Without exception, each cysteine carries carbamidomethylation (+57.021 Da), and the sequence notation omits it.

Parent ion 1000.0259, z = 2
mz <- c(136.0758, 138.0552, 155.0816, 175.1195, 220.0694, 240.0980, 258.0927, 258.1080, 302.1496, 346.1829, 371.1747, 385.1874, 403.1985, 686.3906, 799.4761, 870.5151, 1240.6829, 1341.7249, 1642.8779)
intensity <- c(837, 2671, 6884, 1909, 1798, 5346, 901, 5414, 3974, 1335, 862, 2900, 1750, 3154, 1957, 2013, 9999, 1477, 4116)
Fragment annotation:
175.1195,y1 +R
346.1829,y3 +GN
686.3906,y6 +LQV
799.4761,y7 +I
870.5151,y8 +A
1240.6829,y11 +PCL
1341.7249,y12 +T
1642.8779,y15 +PGF
258.1080,b2 +EQ
240.0980,b2-H2O
155.0816,int. PG
258.0927,int. PC
302.1496,int. PGF
371.1747,int. PCL
403.1985,int. PGFT
Ranked matches:
1. EQVPGFTPCLAILQVGNR, probability 99%
Modified residues: only the fixed ones
Elemental formula: C88H143N25O26S
Calculated monoisotopic mass: 1998.0357 Da
Precursor mass error: +0.8 ppm
Bond coverage: 9 of 17
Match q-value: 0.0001
Measured neutral mass: 1998.037 Da

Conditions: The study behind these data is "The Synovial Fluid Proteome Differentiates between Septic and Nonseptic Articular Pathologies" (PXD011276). The sample was prepared from Equus caballus. Sample details: material: synovial fluid; health: healthy; collection: post mortem, abattoir; extract: ProteoMiner low-abundance protein enrichment, on-bead tryptic digest. The proteins were cleaved with trypsin. The data come from Q Exactive.